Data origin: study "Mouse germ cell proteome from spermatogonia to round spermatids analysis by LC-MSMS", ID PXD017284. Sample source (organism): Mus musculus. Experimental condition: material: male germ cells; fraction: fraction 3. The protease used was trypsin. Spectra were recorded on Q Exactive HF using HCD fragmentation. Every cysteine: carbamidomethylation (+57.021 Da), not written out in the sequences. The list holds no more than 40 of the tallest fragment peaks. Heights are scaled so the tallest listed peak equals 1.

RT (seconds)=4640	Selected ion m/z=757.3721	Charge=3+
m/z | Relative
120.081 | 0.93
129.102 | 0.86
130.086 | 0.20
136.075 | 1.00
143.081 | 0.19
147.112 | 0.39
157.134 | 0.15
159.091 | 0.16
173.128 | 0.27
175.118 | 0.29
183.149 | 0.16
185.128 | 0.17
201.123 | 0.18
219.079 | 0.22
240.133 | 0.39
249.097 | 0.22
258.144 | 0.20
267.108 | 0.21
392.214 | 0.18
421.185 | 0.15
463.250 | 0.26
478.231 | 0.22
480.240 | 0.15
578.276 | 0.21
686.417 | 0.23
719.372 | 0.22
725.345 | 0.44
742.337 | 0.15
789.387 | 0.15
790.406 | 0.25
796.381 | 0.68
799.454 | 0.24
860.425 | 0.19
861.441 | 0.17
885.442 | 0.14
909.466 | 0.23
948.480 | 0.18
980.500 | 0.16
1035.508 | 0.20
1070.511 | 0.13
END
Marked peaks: 147.112 (y1), 392.214 (y4), 463.250 (y5), 578.276 (y6), 725.345 (y7), 796.381 (y8), 909.466 (y9), 980.500 (y10), 143.081 (b2), 129.102 (y1-H2O), 130.086 (y1-NH3), 421.185 (internal PAHD), 120.081 (immonium F)
First choice: AAN(deam)MIPAHDSPLAALAFDASGTK
ID confidence: 45%
Neutral mass: 2269.094 Da